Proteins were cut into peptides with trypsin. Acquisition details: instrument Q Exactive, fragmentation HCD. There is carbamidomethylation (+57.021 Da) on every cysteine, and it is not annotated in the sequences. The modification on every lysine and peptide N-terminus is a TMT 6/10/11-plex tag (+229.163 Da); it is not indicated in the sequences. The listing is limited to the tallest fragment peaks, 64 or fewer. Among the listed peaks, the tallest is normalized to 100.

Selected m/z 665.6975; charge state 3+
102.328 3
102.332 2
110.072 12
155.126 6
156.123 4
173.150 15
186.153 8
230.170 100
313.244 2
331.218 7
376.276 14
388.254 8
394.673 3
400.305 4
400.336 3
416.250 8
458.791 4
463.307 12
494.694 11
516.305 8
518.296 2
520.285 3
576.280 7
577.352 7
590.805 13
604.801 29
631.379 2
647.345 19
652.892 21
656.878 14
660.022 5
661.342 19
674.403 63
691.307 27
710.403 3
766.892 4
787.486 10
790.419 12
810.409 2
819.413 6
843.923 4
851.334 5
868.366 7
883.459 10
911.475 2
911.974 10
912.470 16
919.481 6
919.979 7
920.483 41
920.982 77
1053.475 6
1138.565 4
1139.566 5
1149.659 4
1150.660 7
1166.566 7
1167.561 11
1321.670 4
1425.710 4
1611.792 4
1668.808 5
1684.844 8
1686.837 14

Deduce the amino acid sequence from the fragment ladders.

Precursor m/z 665.6975 at 3+ works out to 1994.071 Da neutral mass.

y series, read from the C-terminus, starting from water plus a proton (19.018):
y1 376.276: +357.258 = K(+229.16)
y2 463.307: +87.031 = S
y3 577.352: +114.045 = N
y4 674.403: +97.051 = P
y5 787.486: +113.083 = L/I
Going from the last y ion to the whole peptide (MH+): 1207.59 = a stretch of undetermined residues

Reading the b ions from the N-terminus, with a proton (1.007) as the start:
b1 416.250: +415.243 = W with the terminal +229.16
b2 576.280: +160.030 = C(+57.02)
b3 691.307: +115.027 = D
b4 851.334: +160.027 = C(+57.02)
b6 1321.670: +470.336 = a gap that fits K(+229.16) + L/I (order open)

Given the precursor mass, the b ion at 851.334 and the y ion at 787.486 break bonds that are 357.27 apart: K(+229.16)

The spectrum matches WCDCKLPNSK, whose calculated mass is 1994.069 Da. Note that the steps do not separate L from I.

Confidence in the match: 99%
Fragment matches:
- 376.276: y1
- 463.307: y2
- 577.352: y3
- 674.403: y4
- 787.486: y5
- 652.892: y7++
- 710.403: y8++
- 790.419: y9++
- 416.250: b1
- 576.280: b2
- 691.307: b3
- 851.334: b4
- 604.801: b5++
- 1321.670: b6
- 661.342: b6++
- 766.892: b8++
- 810.409: b9++
- 388.254: a1
- 660.022: prec-NH3+++
- 631.379: int(CKL)
- 230.170: cleaved tag